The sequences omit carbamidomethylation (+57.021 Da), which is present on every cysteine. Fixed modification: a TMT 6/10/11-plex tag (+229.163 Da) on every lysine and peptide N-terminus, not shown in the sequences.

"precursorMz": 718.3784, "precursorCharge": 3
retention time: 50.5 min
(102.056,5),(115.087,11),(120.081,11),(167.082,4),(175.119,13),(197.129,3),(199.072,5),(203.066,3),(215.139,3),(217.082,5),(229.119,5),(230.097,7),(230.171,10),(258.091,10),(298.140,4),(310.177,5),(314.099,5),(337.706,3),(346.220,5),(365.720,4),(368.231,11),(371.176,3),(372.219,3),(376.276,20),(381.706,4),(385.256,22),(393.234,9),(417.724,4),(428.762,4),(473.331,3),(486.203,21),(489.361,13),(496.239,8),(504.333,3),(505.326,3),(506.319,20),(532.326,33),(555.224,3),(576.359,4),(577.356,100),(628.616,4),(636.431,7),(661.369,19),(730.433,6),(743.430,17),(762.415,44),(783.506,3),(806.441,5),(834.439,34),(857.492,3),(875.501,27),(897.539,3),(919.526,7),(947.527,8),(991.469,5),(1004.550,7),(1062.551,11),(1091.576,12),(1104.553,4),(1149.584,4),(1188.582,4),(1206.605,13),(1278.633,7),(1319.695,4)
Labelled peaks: y1 at 175.119; y3 at 385.256; y4 at 532.326; y5 at 661.369; y6 at 762.415; y7 at 875.501; y8 at 1004.550; y9 at 1091.576; y10 at 1206.605; y11 at 1319.695; b1 at 393.234; b2 at 506.319; b3 at 577.356; b5 at 834.439; b6 at 947.527; b7 at 1062.551; b8 at 1149.584; b9 at 1278.633; y3-NH3 at 368.231; y7-H2O at 857.492; y10-H2O at 1188.582; a5 at 806.441; a6 at 919.526; int LT-H2O at 197.129; int SE-H2O at 199.072; int DS at 203.066; int LT at 215.139; int SE at 217.082; int LD at 229.119; int PC-CO at 230.097; int PC at 258.091; int PCL at 371.176; int PCLD at 486.203; E immonium at 102.056; F immonium at 120.081; cleaved tag at 230.171
Match: YIAPCLDSELTEFPLR
Assignment confidence: almost certain, 99%
Mods: only the fixed ones; Elemental formula: C95[13C]4H154N21[15N]O29S; Calculated mass: 2152.1077 Da; Explained intensity: 75%; Bond coverage: 13 of 15; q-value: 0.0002; Source protein: SPARC (Sparc, P16975); Residues: 149-164; Organism: Rattus norvegicus

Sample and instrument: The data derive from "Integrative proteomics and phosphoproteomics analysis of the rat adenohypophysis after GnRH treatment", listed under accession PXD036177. Derived from Rattus norvegicus. Sample conditions: material: adenohypophysis; multiplexed conditions: negative control and GnRH (gonadorelin) treated. Protease used: trypsin. The measurements used Q Exactive HF as the mass spectrometer and HCD for fragmentation.